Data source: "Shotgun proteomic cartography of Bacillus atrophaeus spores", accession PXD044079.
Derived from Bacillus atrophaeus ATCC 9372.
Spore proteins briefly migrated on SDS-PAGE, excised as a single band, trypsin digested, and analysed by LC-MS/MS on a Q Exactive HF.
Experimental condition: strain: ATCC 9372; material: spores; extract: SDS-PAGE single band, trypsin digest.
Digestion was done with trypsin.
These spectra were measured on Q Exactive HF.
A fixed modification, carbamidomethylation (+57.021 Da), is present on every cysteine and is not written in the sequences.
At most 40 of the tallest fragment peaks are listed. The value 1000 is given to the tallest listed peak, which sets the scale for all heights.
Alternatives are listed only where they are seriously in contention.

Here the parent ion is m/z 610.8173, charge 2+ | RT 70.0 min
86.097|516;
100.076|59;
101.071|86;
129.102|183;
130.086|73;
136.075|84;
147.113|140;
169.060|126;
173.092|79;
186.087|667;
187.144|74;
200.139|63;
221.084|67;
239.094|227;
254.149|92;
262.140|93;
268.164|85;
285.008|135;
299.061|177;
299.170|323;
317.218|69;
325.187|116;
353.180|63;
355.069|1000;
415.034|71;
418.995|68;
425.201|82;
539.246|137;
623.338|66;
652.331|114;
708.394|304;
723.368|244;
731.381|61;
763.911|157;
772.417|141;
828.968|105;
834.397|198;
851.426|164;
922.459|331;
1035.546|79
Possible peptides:
#1 ANLAQALNYDK - 99%
Modified residues: none; Elemental formula: C53H85N15O18; Calculated mass: 1219.6197 Da; Source protein: Component of the piezosome (Stressosome) (BATR1942_04320, A0ABM5LVA5); Residues: 267-277; Precursor neutral mass: 1219.620 Da; Order taken from the database: A1-N2
Peak annotations:
* 86.097 = Imm-L/I
* 101.071 = Imm-Q
* 129.102 = y1-H2O
* 130.086 = y1-NH3
* 136.075 = Imm-Y
* 147.113 = y1
* 169.060 = b2-NH3
* 186.087 = b2
* 262.140 = y2
* 299.170 = b3
* 353.180 = b4-NH3
* 425.201 = y3
* 539.246 = y4
* 652.331 = y5
* 723.368 = y6
* 834.397 = y7-NH3
* 851.426 = y7
* 922.459 = y8
* 1035.546 = y9